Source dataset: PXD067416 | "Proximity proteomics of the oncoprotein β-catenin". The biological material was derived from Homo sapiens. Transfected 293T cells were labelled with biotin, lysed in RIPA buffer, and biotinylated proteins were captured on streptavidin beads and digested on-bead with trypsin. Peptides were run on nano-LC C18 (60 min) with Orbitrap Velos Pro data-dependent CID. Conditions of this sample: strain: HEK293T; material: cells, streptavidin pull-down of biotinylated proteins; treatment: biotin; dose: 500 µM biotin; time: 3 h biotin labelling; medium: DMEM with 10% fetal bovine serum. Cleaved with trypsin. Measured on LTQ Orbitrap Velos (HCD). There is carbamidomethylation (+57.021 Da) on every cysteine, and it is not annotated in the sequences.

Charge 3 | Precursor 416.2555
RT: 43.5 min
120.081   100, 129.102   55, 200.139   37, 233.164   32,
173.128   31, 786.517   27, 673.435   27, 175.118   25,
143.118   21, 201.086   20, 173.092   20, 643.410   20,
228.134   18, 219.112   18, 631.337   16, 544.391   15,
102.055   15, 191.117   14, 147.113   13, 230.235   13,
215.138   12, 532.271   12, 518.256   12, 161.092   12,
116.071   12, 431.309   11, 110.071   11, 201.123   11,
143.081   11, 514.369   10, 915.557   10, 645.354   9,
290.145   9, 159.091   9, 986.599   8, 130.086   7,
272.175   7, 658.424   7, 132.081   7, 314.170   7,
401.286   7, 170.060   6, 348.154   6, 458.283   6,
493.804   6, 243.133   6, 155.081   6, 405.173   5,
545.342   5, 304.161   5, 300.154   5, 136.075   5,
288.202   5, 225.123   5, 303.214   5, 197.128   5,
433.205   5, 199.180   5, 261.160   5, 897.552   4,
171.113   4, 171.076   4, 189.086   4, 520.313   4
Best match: LFAELEIKRK
Reliability: secure, 99%
Precursor error: +0.1 ppm | Share of listed intensity explained: 42% | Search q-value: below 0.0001 | Taxon: Homo sapiens | Neutral mass: 1245.745 Da | Order taken from the database: L1-F2
Matched peaks: 120.081 imm F; 129.102 y1-H2O; 233.164 a2; 786.517 y6; 673.435 y5; 544.391 y4; 102.055 imm E; 147.113 y1; 431.309 y3; 915.557 y7; 986.599 y8; 130.086 y1-NH3; 314.170 internal-AEL; 348.154 internal-FAE; 458.283 y7(2+); 493.804 y8(2+); 303.214 y2; 261.160 b2; 897.552 y7-H2O